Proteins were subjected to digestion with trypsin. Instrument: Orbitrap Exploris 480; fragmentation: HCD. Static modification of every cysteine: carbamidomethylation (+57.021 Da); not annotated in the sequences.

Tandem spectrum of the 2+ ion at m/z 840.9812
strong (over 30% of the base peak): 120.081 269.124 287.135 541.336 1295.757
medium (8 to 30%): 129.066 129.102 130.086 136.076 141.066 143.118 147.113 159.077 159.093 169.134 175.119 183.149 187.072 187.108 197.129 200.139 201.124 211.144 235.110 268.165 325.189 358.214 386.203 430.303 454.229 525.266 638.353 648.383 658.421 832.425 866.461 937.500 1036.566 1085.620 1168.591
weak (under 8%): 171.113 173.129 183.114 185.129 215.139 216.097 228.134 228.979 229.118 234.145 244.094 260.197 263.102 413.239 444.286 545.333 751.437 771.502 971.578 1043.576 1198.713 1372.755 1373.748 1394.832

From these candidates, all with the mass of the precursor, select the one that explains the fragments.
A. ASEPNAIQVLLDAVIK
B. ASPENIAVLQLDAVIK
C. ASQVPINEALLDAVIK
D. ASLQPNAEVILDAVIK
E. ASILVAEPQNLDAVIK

Option C.

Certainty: firm, 99%
Interpreted peaks:
129.10: y1-H2O
130.09: y1-NH3
141.07: b2-H2O
147.11: y1
159.08: b2
260.20: y2
269.12: b3-H2O
287.14: b3
325.19: internal QVP
386.20: b4
413.24: internal ALLD
430.30: y4
454.23: internal PINE
525.27: internal PINEA
545.33: y5
638.35: internal PINEAL
648.38: y12 2+
658.42: y6
771.50: y7
971.58: y9
1085.62: y10
1198.71: y11
1295.76: y12
1394.83: y13